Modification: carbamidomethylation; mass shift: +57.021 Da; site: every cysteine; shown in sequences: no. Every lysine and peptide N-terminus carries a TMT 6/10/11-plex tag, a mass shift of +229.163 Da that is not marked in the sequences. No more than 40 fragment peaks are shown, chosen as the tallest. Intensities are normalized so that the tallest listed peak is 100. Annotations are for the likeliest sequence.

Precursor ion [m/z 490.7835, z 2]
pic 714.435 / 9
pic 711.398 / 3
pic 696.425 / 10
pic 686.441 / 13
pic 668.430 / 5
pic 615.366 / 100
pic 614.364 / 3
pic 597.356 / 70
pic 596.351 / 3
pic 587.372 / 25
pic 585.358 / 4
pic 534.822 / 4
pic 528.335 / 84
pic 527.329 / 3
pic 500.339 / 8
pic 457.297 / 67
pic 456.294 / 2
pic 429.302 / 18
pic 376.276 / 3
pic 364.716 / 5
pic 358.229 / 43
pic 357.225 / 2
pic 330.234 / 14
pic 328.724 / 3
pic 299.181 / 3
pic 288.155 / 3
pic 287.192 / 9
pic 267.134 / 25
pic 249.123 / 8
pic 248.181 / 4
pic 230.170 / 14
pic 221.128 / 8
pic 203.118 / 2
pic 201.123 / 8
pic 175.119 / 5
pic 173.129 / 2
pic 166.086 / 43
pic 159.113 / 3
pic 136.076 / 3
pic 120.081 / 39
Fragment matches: 166.086 is y1 +F, 267.134 is y2 +T, 287.192 is b1 +G, 358.229 is b2 +A, 457.297 is b3 +V, 528.335 is b4 +A, 615.366 is b5 +S, 714.435 is b6 +V, 249.123 is y2-H2O, 597.356 is b5-H2O, 696.425 is b6-H2O, 330.234 is a2, 429.302 is a3, 500.339 is a4, 587.372 is a5, 686.441 is a6, 173.129 is internal-VT-CO, 201.123 is internal-VT, 288.155 is internal-SVT, 120.081 is Imm-F, 230.170 is cleaved tag
Candidate sequences:
#1 GAVASVTF | 0.99
PTMs: only the fixed ones; Chemical formula: C42[13C]4H74N9[15N]O13; Calculated monoisotopic mass: 979.5541 Da; Intensity explained: 90%; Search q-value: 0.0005; Organism: Homo sapiens; Neutral mass: 979.552 Da; Termini: one end was not made by the enzyme; Order not shown by the fragments: none

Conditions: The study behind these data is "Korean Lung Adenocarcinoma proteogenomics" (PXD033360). This one is from Homo sapiens. Sample details: material: lung tissue; clinical group: never-smoker lung adenocarcinoma without EGFR or ALK alteration; extract: tryptic peptides, high-pH reversed-phase fraction, global proteome; fraction: 21. Proteins were subjected to digestion with trypsin. Fragmentation: HCD; instrument: Q Exactive.